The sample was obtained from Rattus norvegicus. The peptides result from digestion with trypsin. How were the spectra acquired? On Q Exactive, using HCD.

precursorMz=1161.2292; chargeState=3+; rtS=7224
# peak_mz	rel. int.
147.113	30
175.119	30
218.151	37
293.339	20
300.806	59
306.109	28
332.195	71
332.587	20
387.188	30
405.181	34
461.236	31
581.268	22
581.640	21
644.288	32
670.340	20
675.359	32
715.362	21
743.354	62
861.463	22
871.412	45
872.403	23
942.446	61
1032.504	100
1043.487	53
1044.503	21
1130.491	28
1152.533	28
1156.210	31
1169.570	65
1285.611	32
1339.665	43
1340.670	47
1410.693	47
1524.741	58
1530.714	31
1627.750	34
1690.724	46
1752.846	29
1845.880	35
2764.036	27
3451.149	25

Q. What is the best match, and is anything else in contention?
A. KEEQEVQATLESEEVDLNAGLHGNWTLENAK (0.99)

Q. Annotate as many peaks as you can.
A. y(1) (147.113), y(2) (218.151), y(3) (332.195), y(4) (461.236), y(6) (675.359), y(7) (861.463), y(9) (1032.504), y(10) (1169.570), y(12) (1339.665), y(12)^2 (670.340), y(13) (1410.693), y(14) (1524.741), y(16) (1752.846), b(3) (387.188), b(5) (644.288), b(6) (743.354), b(7) (871.412), b(8) (942.446), b(9) (1043.487), b(11) (1285.611), y(10)-NH3 (1152.533), a(6) (715.362), y(12)+i (1340.670)

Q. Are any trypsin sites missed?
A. Yes, 1; the enzyme did not cut after K1.